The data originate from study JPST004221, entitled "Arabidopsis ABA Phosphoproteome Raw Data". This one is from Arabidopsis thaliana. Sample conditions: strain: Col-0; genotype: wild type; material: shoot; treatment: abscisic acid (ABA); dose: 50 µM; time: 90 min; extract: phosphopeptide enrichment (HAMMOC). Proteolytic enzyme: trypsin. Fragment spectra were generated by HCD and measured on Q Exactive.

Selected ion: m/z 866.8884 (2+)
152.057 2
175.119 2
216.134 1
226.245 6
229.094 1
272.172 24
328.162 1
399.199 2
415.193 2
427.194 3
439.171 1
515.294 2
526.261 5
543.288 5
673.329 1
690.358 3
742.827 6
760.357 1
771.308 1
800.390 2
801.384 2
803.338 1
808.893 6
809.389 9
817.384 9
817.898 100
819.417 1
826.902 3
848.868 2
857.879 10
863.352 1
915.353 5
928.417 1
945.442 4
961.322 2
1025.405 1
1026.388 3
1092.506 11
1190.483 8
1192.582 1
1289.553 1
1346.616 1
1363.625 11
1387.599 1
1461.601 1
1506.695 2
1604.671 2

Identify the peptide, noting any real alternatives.
KSNNVFQGSSSSAS(ph)PR
Match probability: 95%

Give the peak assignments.
175.119: y1
272.172: y2
439.171: y3
771.308: y7
915.353: y9
1190.483: y11
1289.553: y12
1604.671: y15
216.134: b2
543.288: b5
690.358: b6
1461.601: b14
760.357: y8-H3PO4
817.384: y9-H3PO4
1025.405: y10-H2O
1026.388: y10-NH3
1092.506: y11-H3PO4
1506.695: y15-H3PO4
427.194: b4-NH3
526.261: b5-NH3
673.329: b6-NH3
801.384: b7-NH3
945.442: b9-NH3
1363.625: b14-H3PO4
515.294: a5
817.898: parent-H3PO4++
857.879: parent-H2O++
229.094: NN internal
328.162: NNV internal
415.193: SNNV internal